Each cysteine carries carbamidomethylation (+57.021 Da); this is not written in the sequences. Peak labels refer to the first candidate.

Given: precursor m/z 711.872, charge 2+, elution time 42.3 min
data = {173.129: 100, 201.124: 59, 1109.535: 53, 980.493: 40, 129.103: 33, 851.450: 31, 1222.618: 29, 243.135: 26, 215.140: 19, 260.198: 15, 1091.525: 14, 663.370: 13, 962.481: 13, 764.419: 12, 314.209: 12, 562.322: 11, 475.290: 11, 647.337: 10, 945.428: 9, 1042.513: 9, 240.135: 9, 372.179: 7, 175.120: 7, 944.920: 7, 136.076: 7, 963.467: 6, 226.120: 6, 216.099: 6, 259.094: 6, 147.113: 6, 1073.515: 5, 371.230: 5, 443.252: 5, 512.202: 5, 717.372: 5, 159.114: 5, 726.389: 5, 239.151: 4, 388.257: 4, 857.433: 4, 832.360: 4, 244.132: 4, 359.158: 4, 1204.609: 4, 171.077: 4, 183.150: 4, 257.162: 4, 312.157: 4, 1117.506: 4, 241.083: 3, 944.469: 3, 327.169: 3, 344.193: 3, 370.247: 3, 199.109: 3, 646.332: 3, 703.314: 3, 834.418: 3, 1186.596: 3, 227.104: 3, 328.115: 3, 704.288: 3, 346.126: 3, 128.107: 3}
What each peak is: 173.129: a2, 201.124: b2, 1109.535: y10, 980.493: y9, 851.450: y8, 1222.618: y11, 243.135: int(IE), 215.140: int(IE-CO), 260.198: y2, 1091.525: y10-H2O, 663.370: y6, 962.481: y9-H2O, 764.419: y7, 314.209: b3, 562.322: y5, 475.290: y4, 372.179: int(IEE), 963.467: y9-NH3, 216.099: int(SQ), 259.094: int(EE), 371.230: y3-NH3, 443.252: b4, 388.257: y3, 1204.609: y11-H2O, 257.162: int(QK), 241.083: int(EE-H2O), 344.193: int(SQK), 370.247: y3-H2O, 834.418: y8-NH3, 328.115: int(EES-H2O), 346.126: int(EES)
Best match: SIIEESTTSSQKI
ID confidence: 99%
Formula: C59H103N15O25
Calculated mass: 1421.7250 Da
Explained intensity: 73%
Bond coverage: 10 of 12
From protein: Alpha-internexin (INA, A0A6J2CZA5)
Residues whose order the peaks leave open: S1-I2, K12-I13

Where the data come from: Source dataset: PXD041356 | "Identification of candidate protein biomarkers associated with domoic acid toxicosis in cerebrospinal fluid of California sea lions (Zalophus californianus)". The sample was sourced from Zalophus californianus. Experimental condition: material: cerebrospinal fluid; setting: stranded animals in rehabilitation, collected post-mortem. The proteins had been digested by trypsin. The instrument in this experiment was Orbitrap Fusion Lumos.